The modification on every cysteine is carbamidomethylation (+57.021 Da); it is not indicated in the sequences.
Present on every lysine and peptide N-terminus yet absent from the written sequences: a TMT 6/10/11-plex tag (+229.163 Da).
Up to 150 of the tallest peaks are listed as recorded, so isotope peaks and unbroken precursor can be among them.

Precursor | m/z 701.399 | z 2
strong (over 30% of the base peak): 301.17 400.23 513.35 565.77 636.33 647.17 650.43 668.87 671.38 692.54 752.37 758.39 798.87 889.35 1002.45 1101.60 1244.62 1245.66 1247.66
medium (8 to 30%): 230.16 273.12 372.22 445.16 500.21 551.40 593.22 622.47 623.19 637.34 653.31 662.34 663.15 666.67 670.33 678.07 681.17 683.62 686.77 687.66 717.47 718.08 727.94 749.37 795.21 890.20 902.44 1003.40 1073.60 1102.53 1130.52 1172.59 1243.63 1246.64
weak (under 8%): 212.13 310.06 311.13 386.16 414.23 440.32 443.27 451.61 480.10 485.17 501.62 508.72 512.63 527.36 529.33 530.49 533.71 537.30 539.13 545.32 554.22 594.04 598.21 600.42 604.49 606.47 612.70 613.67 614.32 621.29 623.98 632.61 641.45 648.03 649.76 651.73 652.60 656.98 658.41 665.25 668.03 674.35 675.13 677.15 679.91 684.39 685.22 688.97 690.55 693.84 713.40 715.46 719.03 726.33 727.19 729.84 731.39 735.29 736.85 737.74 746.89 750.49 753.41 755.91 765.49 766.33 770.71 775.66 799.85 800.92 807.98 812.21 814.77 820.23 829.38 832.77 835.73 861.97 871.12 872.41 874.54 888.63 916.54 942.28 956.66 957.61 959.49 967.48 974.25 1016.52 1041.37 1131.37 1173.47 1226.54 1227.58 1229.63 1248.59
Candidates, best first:
* AVLHVH[+15.9949]GGGGPR	0.90
Chemical formula: C58[13C]4H101N20[15N]O16; Bond coverage: 10 of 11; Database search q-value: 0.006; Protein: Basement membrane-specific heparan sulfate proteoglycan core protein (HSPG2, P98160); Position in protein: 1946-1957; Organism: Homo sapiens; Measured neutral mass: 1400.783 Da; Residues the ladder does not order: P11-R12
Labelled peaks: a1 (273.12) | b1 (301.17) | a2 (372.22) | y4 (386.16) | b2 (400.23) | y5 (443.27) | y9++ (445.16) | y6 (500.21) | b3 (513.35) | y11++ (551.40) | b10++ (565.77) | a4 (622.47) | b4 (650.43) | y7 (653.31) | p-H2O++ (692.54) | b5-H2O (731.39) | y8-NH3 (735.29) | b5 (749.37) | b5 isotope (750.49) | y8 (752.37) | y8 isotope (753.41) | y9-NH3 (872.41) | y9 (889.35) | y9 isotope (890.20) | b6 (902.44) | b7 (959.49) | y10 (1002.45) | y10 isotope (1003.40) | b8 (1016.52) | b9 (1073.60) | y11 (1101.60) | y11 isotope (1102.53) | b10 (1130.52) | b10 isotope (1131.37)

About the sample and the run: organism=Homo sapiens. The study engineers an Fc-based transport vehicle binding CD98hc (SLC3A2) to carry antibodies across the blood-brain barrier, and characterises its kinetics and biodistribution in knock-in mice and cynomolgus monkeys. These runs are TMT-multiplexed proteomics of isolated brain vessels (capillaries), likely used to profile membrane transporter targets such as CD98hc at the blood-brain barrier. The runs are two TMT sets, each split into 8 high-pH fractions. Digestion enzyme: trypsin. Fragmentation by CID; spectra measured on Orbitrap Fusion. MS2 resolution: low (0.5 m/z tolerance).